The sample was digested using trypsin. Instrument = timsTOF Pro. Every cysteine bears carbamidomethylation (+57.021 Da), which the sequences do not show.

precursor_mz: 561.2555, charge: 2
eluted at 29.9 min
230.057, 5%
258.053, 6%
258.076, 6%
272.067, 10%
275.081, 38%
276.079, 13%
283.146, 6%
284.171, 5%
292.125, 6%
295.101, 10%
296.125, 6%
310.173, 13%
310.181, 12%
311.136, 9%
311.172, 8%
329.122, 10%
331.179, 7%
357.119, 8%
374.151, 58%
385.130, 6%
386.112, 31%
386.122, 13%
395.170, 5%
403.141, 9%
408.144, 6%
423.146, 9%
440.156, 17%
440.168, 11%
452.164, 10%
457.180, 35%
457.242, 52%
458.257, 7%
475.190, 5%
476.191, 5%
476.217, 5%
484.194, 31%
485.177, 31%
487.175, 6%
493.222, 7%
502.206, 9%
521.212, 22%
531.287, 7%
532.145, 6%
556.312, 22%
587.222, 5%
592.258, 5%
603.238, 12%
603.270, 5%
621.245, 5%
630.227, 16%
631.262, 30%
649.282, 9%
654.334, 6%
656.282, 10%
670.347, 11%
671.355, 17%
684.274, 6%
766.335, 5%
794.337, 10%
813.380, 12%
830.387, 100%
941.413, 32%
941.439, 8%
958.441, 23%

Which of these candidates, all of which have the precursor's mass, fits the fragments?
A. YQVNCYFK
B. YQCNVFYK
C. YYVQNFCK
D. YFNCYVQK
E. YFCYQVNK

The answer is B.

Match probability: 99%
Labelled peaks: 292.125 (b2) | 310.173 (y2) | 452.164 (b3) | 457.242 (y3) | 502.206 (QCNV internal) | 521.212 (CNVF internal) | 556.312 (y4) | 670.347 (y5) | 794.337 (b6-H2O) | 830.387 (y6) | 941.413 (y7-NH3) | 958.441 (y7)